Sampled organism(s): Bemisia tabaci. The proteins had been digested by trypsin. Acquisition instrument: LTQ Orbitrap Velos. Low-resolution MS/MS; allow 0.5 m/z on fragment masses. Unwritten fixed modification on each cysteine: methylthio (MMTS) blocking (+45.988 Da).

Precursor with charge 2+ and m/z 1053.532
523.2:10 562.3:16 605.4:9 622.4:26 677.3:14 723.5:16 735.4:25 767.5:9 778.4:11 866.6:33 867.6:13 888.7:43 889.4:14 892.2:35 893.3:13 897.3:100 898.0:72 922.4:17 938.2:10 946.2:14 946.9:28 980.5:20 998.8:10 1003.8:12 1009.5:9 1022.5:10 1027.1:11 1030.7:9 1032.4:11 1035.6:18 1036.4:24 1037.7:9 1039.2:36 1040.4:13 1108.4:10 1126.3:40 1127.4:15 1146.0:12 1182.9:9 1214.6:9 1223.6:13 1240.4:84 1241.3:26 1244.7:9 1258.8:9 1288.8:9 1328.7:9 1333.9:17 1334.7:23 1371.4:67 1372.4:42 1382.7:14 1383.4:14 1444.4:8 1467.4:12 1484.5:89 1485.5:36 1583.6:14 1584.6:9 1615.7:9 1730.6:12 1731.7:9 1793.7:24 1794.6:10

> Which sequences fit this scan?
* VNVPLVLMNSFNTDADTQK 99%

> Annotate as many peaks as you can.
523.2  b5+
562.3  y5+
605.4  b6-NH3+
622.4  b6+
677.3  y6+ or y12-H2O++
735.4  b7+
778.4  y7+
866.6  b8+
867.6  b8+ M+1
892.2  y8+
893.3  y8+ M+1
897.3  y16++
946.9  y17++
980.5  b9+
1003.8  y18++
1039.2  y9+
1040.4  y9+ M+1
1126.3  y10+
1127.4  y10+ M+1
1214.6  b11+
1240.4  y11+
1241.3  y11+ M+1
1328.7  b12+
1371.4  y12+
1372.4  y12+ M+1
1467.4  y13-NH3+
1484.5  y13+
1485.5  y13+ M+1
1583.6  y14+
1584.6  y14+ M+1
1615.7  b15+
1730.6  b16+
1731.7  b16+ M+1
1793.7  y16+
1794.6  y16+ M+1

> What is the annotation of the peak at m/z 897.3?
That peak, m/z 897.3, is y16++: the last 16 residues (PLVLMNSFNTDADTQK), charge 2+.

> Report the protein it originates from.
UTP--glucose-1-phosphate uridylyltransferase (BEMITA_LOCUS4952, A0A9P0F270), residues 180 to 198 (shared; other genes: 1).

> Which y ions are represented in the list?
y5, y7, y8, y9, y10, y11, y12, y13, y14, y16, y17 and y18.